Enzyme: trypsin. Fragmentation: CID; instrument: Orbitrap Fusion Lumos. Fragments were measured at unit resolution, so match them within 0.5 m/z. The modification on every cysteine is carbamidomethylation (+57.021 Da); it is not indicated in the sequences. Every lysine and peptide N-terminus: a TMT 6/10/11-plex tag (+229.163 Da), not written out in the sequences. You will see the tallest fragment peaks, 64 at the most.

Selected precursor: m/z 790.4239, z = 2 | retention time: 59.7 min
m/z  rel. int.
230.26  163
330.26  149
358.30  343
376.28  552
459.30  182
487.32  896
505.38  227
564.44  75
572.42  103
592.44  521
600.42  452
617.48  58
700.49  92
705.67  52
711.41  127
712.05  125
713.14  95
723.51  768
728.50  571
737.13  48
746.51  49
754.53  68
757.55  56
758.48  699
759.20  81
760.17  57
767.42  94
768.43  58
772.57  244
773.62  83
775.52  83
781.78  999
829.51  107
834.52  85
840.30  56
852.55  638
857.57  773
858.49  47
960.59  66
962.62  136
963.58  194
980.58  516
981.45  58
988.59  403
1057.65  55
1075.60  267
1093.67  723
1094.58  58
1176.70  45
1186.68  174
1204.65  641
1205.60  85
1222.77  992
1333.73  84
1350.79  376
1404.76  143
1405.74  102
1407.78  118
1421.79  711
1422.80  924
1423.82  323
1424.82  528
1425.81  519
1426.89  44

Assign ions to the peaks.
- y1, 376.28
- y2, 505.38
- y3, 592.44
- y4, 723.51
- y5, 852.55
- y6, 980.58
- y7, 1093.67
- y8, 1222.77
- b1, 358.30
- b2, 487.32
- b3, 600.42
- b4, 728.50
- b5, 857.57
- b6, 988.59
- b7, 1075.60
- b8, 1204.65
- y5-H2O, 834.52
- y6-H2O, 962.62
- y6-NH3, 963.58
- b4-NH3, 711.41
- b7-H2O, 1057.65
- b8-H2O, 1186.68
- a1, 330.26
- a2, 459.30
- a3, 572.42
- a4, 700.49
- a5, 829.51
- a6, 960.59
- a8, 1176.70
- precursor-H2O(2+), 781.78
- b5 iso1, 858.49
- y6 iso1, 981.45
- y7 iso1, 1094.58
- b8 iso1, 1205.60

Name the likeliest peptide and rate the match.
QELQEMSEK [firm, 99%]

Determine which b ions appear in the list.
b1, b2, b3, b4, b5, b6, b7 and b8.